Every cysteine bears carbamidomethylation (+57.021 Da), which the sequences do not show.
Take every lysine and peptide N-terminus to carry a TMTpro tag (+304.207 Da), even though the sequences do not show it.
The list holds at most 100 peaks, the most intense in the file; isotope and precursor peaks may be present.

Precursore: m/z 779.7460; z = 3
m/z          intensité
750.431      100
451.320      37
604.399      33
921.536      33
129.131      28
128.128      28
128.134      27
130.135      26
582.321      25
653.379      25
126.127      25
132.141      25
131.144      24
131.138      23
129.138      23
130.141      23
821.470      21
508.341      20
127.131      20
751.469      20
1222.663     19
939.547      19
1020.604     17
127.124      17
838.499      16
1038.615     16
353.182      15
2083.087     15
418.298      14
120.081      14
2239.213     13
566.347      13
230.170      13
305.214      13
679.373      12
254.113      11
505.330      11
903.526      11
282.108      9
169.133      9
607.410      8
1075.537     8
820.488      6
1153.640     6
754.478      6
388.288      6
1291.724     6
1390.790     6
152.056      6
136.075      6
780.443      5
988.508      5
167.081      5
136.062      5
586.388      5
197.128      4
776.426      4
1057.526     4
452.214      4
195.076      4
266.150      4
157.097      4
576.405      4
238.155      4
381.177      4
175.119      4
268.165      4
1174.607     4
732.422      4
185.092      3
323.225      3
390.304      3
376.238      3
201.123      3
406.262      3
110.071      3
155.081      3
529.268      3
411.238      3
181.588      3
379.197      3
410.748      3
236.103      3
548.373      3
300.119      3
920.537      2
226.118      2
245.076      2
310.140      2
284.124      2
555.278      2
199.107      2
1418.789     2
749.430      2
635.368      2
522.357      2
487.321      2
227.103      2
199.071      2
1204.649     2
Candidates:
1. LSVFSTVDS(ph)PVAPSDK | 99%
Mods: phosphorylation on S9
Elemental formula: C89[13C]14H168N19[15N]4O35P
Mass error: -0.0 ppm
Intensity explained: 73%
Backbone bonds with an ion: 14 of 15
Protein match: Presequence protease, mitochondrial (Pitrm1, Q8K411)
Position in protein: 956-971
Precursor neutral mass: 2336.216 Da
Order not shown by the fragments: S9-P10
Ion assignments: imm. F 120.081; tag reporter 126.127; tag reporter 127.124; tag reporter 127.131; tag reporter 128.128; tag reporter 128.134; tag reporter 129.131; tag reporter 129.138; tag reporter 130.135; tag reporter 130.141; tag reporter 131.138; tag reporter 131.144; tag reporter 132.141; internal-PS-28 157.097; internal-PS-18 167.081; internal-PV-28 169.133; internal-PS 185.092; internal-PV 197.128; internal-TV 201.123; internal-PVA 268.165; internal-PSD-18 282.108; internal-PSD 300.119; whole tag 305.214; a1 390.304; y5^2+ 411.238; b1 418.298; y1 451.320; b2-18 487.321; b2 505.330; y2 566.347; a3 576.405; b3-18 586.388; b3 604.399; y3-18 635.368; y3 653.379; y4-18 732.422; y4 750.431; b4 751.469; b5-18 820.488; y5 821.470; b5 838.499; y6 920.537; b6-18 921.536; b6 939.547; b7-18 1020.604; b7 1038.615; b8 1153.640; b9-98 1222.663; b11-98 1418.789

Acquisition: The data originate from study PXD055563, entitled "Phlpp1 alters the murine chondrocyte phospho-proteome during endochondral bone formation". Organism of origin: Mus musculus. Proteolytic enzyme: trypsin. The experiment used Orbitrap Fusion Lumos as its mass spectrometer.